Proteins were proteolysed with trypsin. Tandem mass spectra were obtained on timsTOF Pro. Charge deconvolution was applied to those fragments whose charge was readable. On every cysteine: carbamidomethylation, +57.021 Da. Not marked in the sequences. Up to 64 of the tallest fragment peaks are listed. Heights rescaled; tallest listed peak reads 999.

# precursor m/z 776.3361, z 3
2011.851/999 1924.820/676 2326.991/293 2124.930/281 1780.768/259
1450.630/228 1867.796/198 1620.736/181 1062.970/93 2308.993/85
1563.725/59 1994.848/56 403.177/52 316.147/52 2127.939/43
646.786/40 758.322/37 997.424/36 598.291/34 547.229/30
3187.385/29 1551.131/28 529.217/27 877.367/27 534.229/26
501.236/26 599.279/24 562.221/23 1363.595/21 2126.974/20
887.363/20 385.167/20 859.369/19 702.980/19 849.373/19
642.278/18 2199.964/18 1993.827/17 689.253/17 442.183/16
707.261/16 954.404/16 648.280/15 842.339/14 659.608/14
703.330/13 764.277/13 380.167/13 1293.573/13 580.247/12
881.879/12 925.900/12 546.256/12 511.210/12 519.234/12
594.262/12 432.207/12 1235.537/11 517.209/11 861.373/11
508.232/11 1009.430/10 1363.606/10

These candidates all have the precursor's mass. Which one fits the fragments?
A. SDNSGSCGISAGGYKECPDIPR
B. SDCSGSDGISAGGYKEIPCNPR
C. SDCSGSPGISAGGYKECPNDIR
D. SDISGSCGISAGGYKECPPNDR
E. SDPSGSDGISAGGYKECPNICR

SDISGSCGISAGGYKECPPNDR, listed as D. b and y ions matched in the spectrum: 2 for A, 2 for B, 2 for C, 23 for D and 2 for E.

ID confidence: very high, 99%
What each peak is:
316.15	b3+
385.17	b4-H2O+
403.18	b4+
501.24	y4+
508.23	y8++
529.22	b6-H2O+
547.23	b6+
598.29	y5+
646.79	y11++
689.25	b7-H2O+
707.26	b7+
758.32	y6+
764.28	b8+
849.37	a9+
877.37	b9+
881.88	y16-H2O++
887.36	y7+
925.90	y17-NH3++
954.40	y18-NH3++
997.42	y19-H2O++
1062.97	y20++
1235.54	y10+
1363.61	y12+
1450.63	y13+
1563.73	y14+
1620.74	y15+
1780.77	y16+
1867.80	y17+
1924.82	y18+
1993.83	y19-H2O+
2011.85	y19+
2124.93	y20+
2326.99	parent+